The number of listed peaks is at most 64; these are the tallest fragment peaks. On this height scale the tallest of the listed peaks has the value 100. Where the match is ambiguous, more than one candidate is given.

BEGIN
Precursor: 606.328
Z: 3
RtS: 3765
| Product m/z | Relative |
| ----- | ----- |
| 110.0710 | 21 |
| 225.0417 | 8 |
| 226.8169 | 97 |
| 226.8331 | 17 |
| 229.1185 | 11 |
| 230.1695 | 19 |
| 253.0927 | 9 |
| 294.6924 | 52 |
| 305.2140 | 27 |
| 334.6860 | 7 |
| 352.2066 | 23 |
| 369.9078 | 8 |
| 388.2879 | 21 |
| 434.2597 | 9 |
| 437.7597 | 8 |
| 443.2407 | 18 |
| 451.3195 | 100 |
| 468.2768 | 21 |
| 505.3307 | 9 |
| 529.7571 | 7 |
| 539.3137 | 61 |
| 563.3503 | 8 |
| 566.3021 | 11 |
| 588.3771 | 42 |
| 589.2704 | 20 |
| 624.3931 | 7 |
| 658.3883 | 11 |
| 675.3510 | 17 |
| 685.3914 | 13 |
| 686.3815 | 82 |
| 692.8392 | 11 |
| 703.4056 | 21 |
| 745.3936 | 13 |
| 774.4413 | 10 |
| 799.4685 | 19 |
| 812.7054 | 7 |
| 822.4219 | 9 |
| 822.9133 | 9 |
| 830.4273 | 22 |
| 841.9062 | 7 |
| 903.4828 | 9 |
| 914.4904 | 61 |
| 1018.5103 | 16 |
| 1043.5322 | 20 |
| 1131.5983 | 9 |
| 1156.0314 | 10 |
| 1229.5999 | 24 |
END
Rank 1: (+304.21)-YAFIDEADHK(+304.21) - very strong
Mods: a TMTpro tag on the N-terminus and a TMTpro tag on K10; Elemental formula: C71[13C]14H127N15[15N]4O24; Theoretical neutral mass: 1815.9652 Da; Intensity explained: 68%; Bonds covered: 9 of 9; Neutral mass: 1815.962 Da; Residues the ladder does not order: none
Explained peaks: Imm-H 110.0710 | int. ID 229.1185 | int. DH 253.0927 | y2(2+) 294.6924 | intact tag 305.2140 | y3(2+) 352.2066 | y5-18(2+) 443.2407 | y1 451.3195 | b1 468.2768 | b2 539.3137 | y7(2+) 566.3021 | y2 588.3771 | a3 658.3883 | y9(2+) 675.3510 | y3-18 685.3914 | b3 686.3815 | y3 703.4056 | y4 774.4413 | b4 799.4685 | y5 903.4828 | b5 914.4904 | y6 1018.5103 | b6 1043.5322 | y7 1131.5983 | b8 1229.5999

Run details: The enzyme used for digestion was trypsin. Spectra were acquired on Orbitrap Fusion Lumos.